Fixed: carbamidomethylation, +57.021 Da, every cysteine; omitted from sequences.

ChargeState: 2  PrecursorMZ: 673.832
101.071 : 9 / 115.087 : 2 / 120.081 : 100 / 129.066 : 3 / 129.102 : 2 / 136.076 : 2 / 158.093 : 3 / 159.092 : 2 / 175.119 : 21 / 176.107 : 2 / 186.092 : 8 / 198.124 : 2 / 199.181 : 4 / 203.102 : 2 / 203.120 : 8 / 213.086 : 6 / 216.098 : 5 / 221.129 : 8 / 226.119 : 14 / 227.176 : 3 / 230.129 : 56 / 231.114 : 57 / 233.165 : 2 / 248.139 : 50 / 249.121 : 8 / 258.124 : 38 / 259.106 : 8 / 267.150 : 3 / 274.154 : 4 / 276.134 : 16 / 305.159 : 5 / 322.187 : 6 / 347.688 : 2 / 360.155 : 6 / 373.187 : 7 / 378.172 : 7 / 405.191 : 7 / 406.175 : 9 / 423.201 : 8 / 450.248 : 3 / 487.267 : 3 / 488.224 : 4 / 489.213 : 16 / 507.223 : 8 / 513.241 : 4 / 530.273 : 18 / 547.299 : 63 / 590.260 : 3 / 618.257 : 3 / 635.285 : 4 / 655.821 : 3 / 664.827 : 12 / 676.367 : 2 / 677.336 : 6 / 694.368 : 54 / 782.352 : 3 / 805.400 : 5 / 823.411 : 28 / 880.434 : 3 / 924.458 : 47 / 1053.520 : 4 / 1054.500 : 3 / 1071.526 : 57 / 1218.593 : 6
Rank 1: QFFTEFPQFR
Est. probability: 0.99
PTMs: none
Calculated monoisotopic mass: 1345.6455 Da
Explained intensity: 80%
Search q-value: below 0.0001
Residues the ladder does not order: none
Annotation:
175.119 → y1
322.187 → y2
450.248 → y3
547.299 → y4
694.368 → y5
347.688 → y5++
823.411 → y6
924.458 → y7
1071.526 → y8
1218.593 → y9
276.134 → b2
423.201 → b3
158.093 → y1-NH3
305.159 → y2-NH3
530.273 → y4-NH3
677.336 → y5-NH3
805.400 → y6-H2O
1053.520 → y8-H2O
1054.500 → y8-NH3
258.124 → b2-H2O
259.106 → b2-NH3
405.191 → b3-H2O
406.175 → b3-NH3
507.223 → b4-NH3
635.285 → b5-H2O
782.352 → b6-H2O
101.071 → a1
248.139 → a2
664.827 → precursor-H2O++
198.124 → int(PQ-CO)
221.129 → int(FT-CO)
226.119 → int(PQ)
231.114 → int(FT-H2O)
249.121 → int(FT)
373.187 → int(FPQ)
120.081 → imm. F

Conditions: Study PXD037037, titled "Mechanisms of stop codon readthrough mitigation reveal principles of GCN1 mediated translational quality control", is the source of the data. The study's record names Caenorhabditis elegans and Homo sapiens. Proteolysis was carried out with trypsin. Precursors were fragmented using HCD; instrument: Q Exactive HF.